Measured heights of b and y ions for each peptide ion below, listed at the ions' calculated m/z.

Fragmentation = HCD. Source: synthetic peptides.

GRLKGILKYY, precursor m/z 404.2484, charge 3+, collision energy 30
182.081 ... 1.000 y1 | 214.130 ... 0.690 b2 | 228.158 ... 0.070 b4 2+ | 256.669 ... 0.300 b5 2+ | 313.211 ... 0.250 b6 2+ |
327.214 ... 0.390 b3 | 345.145 ... 0.500 y2 | 369.753 ... 0.080 b7 2+ | 433.800 ... 0.750 b8 2+ | 455.309 ... 0.780 b4 |
473.239 ... 0.360 y3 | 499.308 ... 0.100 y8 2+ | 512.330 ... 0.480 b5 | 515.332 ... 0.480 b9 2+ | 586.324 ... 0.500 y4 |
625.414 ... 0.370 b6 | 738.498 ... 0.720 b7 | 756.429 ... 0.140 y6 | 866.593 ... 0.090 b8

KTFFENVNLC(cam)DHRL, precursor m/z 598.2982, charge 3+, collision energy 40
132.102 ... 0.100 y1 | 213.135 ... 0.050 y3 2+ | 230.150 ... 0.050 b2 | 288.203 ... 0.090 y2 | 350.663 ... 0.040 y5 2+ |
377.218 ... 0.040 b3 | 407.205 ... 0.020 y6 2+ | 425.262 ... 1.000 y3 | 540.289 ... 0.160 y4 | 653.329 ... 0.110 b5 |
700.320 ... 0.310 y5 | 767.372 ... 0.100 b6 | 813.404 ... 0.170 y6 | 866.441 ... 0.050 b7 | 927.447 ... 0.200 y7 |
980.484 ... 0.030 b8 | 1026.515 ... 0.030 y8 | 1140.558 ... 0.030 y9 | 1269.600 ... 0.020 y10

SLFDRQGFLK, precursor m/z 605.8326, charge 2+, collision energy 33
147.113 ... 0.974 y1 | 201.123 ... 0.276 b2 | 260.197 ... 0.395 y2 | 374.727 ... 0.145 y6 2+ | 505.775 ... 0.329 y8 2+ |
562.317 ... 0.145 y9 2+ | 619.320 ... 0.066 b5 | 747.378 ... 0.079 b6 | 748.446 ... 0.132 y6 | 804.400 ... 0.395 b7 |
863.473 ... 0.303 y7 | 951.468 ... 1.000 b8 | 1010.542 ... 0.816 y8 | 1064.552 ... 0.671 b9

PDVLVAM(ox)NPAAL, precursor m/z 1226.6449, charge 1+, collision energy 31
213.087 ... 0.190 b2 | 312.155 ... 1.000 b3 | 371.229 ... 0.670 y4 | 425.239 ... 0.990 b4 | 485.272 ... 0.090 y5 |
524.308 ... 0.670 b5 | 595.345 ... 0.470 b6 | 742.380 ... 0.530 b7 | 856.423 ... 0.430 b8 | 915.497 ... 0.090 y9 |
953.476 ... 0.120 b9 | 1024.513 ... 0.120 b10 | 1095.550 ... 0.100 b11

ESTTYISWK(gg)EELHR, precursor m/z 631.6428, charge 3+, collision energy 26
175.119 ... 0.080 y1 | 217.082 ... 0.050 b2 | 312.178 ... 0.070 y2 | 425.262 ... 0.050 y3 | 463.246 ... 0.100 y6 2+ |
554.305 ... 0.080 y4 | 556.286 ... 0.170 y7 2+ | 599.802 ... 0.880 y8 2+ | 656.344 ... 1.000 y9 2+ | 683.347 ... 0.180 y5 |
695.325 ... 0.010 b6 | 737.875 ... 0.930 y10 2+ | 788.399 ... 0.470 y11 2+ | 838.923 ... 0.310 y12 2+ | 882.439 ... 0.120 y13 2+ |
925.485 ... 0.080 y6 | 1111.564 ... 0.020 y7 | 1198.596 ... 0.080 y8 | 1311.680 ... 0.010 y9